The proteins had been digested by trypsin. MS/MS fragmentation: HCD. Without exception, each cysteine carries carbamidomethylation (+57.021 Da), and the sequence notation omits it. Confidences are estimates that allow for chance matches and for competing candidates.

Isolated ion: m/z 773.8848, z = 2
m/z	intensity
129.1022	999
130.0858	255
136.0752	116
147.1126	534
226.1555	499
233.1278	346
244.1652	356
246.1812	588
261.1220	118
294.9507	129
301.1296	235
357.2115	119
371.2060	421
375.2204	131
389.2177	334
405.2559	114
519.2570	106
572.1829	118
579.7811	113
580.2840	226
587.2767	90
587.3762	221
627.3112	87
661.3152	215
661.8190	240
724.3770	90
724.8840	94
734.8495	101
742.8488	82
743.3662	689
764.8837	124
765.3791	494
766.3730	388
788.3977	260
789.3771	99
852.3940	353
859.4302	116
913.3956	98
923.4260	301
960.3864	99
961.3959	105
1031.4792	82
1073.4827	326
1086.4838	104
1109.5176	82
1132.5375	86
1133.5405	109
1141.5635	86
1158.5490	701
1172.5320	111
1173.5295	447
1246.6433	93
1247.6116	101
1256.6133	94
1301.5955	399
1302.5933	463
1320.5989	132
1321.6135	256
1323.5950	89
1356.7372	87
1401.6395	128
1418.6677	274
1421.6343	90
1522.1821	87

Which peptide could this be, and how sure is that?
KPYPDDEN(+0.98)LVEVK
Assignment confidence: near certain, 99%

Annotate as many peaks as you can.
y1-H2O = 129.10, y1-NH3 = 130.09, imm(Y) = 136.08, y1 = 147.11, b2 = 226.16, internal PY-CO = 233.13, y2 = 246.18, internal PY = 261.12, y3-H2O = 357.21, b3-H2O = 371.21, y3 = 375.22, b3 = 389.22, internal PDDEN(+0.98) = 572.18, y10^2 = 579.78, y5 = 587.38, y11^2 = 661.32, y11^2 iso1 = 661.82, precursor-H2O^2 = 764.88, precursor-NH3^2 = 765.38, b8 = 960.39, b8 iso1 = 961.40, b9 = 1073.48, y10 = 1158.55, b10 = 1172.53, b11 = 1301.60, b11 iso1 = 1302.59, y11 = 1321.61, y12-NH3 = 1401.64, y12 = 1418.67